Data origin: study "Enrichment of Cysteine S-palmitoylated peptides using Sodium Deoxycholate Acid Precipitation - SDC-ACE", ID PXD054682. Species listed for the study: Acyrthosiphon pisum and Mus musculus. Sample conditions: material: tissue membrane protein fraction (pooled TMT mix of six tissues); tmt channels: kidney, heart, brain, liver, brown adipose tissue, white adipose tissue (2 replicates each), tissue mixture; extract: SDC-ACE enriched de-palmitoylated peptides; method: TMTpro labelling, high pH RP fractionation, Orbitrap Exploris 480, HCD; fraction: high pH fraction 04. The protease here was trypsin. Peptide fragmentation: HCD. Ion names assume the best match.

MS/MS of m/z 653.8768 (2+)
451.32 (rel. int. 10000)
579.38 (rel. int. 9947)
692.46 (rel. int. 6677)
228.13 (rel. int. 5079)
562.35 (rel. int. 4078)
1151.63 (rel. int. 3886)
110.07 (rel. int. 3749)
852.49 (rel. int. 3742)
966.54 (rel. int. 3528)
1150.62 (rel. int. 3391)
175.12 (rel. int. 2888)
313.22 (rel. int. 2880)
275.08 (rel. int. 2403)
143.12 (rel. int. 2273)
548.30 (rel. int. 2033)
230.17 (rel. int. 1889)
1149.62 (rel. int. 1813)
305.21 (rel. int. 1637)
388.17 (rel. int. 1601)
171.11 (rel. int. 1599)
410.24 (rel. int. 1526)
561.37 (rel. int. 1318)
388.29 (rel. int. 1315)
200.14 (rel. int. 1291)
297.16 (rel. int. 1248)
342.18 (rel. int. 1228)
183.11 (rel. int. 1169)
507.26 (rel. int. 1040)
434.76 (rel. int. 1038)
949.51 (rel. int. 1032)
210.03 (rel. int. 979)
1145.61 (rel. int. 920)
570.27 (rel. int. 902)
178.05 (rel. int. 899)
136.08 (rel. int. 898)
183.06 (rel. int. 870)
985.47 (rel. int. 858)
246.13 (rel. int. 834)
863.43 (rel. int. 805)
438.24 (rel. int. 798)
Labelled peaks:
ion	m/z
y(1) +R	175.12
imm H	110.07
imm Y	136.08
cleaved tag	305.21
Shortlist:
1) (+304.21)-LAETYLHR, about even
Measured neutral mass: 1305.739 Da